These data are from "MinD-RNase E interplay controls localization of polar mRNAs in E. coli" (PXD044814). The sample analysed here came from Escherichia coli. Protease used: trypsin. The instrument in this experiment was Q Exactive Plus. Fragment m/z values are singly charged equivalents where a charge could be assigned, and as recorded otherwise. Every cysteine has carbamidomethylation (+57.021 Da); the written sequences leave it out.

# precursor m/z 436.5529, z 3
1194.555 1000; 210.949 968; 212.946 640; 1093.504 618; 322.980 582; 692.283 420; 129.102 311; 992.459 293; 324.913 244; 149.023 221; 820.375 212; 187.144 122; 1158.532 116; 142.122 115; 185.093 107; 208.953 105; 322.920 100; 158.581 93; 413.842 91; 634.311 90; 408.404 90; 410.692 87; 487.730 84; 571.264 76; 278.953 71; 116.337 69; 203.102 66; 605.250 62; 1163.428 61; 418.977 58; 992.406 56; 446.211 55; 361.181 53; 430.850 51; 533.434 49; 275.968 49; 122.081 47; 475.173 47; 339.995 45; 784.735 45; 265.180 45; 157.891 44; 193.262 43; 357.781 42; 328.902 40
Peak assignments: 1194.555 [y11] | 1093.504 [y10] | 692.283 [y6] | 992.459 [y9] | 820.375 [y7] | 187.144 [a2] | 410.692 [y7++] | 487.730 [y9-H2O++] | 605.250 [y5] | 446.211 [y8++] | 361.181 [y3]
Likeliest peptide: ITTTAKSDEEGR
How sure: high
Next best: -
PTMs: none | Chemical formula: C52H90N16O23 | Calculated mass: 1306.6365 Da | Precursor mass error: +0.3 ppm | Backbone bonds with an ion: 8 of 11 | Precursor neutral mass: 1306.637 Da | Cleavage: one end was not made by the enzyme | Order not shown by the fragments: D8-E9, E10-R12